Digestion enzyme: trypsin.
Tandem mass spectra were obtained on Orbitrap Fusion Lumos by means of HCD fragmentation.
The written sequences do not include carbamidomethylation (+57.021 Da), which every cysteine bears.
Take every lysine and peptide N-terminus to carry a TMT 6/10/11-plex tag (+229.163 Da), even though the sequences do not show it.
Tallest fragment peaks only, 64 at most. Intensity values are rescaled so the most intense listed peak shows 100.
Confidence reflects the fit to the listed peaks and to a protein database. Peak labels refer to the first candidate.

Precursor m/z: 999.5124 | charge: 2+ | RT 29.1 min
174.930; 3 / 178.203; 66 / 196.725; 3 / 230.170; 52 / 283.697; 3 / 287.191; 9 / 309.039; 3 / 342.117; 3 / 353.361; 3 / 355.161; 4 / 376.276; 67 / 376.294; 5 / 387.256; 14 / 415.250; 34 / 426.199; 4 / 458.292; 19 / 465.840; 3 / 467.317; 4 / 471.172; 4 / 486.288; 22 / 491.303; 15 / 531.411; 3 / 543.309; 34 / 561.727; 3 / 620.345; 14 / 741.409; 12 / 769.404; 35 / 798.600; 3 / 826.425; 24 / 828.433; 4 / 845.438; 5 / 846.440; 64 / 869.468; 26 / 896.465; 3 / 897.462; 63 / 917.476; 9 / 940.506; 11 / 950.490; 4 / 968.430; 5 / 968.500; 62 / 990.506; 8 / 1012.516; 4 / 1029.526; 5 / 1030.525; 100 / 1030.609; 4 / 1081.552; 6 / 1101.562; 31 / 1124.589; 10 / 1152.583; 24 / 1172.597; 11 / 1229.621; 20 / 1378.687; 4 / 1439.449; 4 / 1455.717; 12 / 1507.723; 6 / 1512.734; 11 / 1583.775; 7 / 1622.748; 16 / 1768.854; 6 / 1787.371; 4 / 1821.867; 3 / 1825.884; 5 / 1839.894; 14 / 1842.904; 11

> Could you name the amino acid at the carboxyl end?
Residue: lysine (K).

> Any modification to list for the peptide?
Yes, it is modified: oxidation on P10.

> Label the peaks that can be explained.
376.276 y1 +K
491.303 y2 +D
620.345 y3 +E
846.440 y5 +PE
917.476 y6 +A
1030.525 y7 +P(+15.99)
1101.562 y8 +A
1172.597 y9 +A
1229.621 y10 +G
1455.717 y12 +PE
1512.734 y13 +G
1583.775 y14 +A
287.191 b1 +G
415.250 b2 +Q
486.288 b3 +A
543.309 b4 +G
769.404 b6 +PE
826.425 b7 +G
897.462 b8 +A
968.500 b9 +A
1081.552 b10 +P(+15.99)
1152.583 b11 +A
1378.687 b13 +PE
1507.723 b14 +E
1622.748 b15 +D
828.433 y5-18
1012.516 y7-18
950.490 b9-18
387.256 a2
458.292 a3
741.409 a6
869.468 a8
940.506 a9
1124.589 a11
990.506 p-18(2+)
355.161 AGPE internal
426.199 PEGAA internal
471.172 PEED internal
230.170 cleaved tag

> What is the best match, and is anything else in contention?
#1 GQAGPEGAAP(+15.99)APEEDK | good

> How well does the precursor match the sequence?
By calculation the m/z is 999.5126, which means an error of -0.2 ppm.

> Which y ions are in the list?
y1, y2, y3, y5, y6, y7, y8, y9, y10, y12, y13 and y14.

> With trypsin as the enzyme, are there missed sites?
No missed cleavages.

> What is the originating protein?
Hypoxia up-regulated protein 1 (Hyou1, Q9JKR6), residues 670 to 685.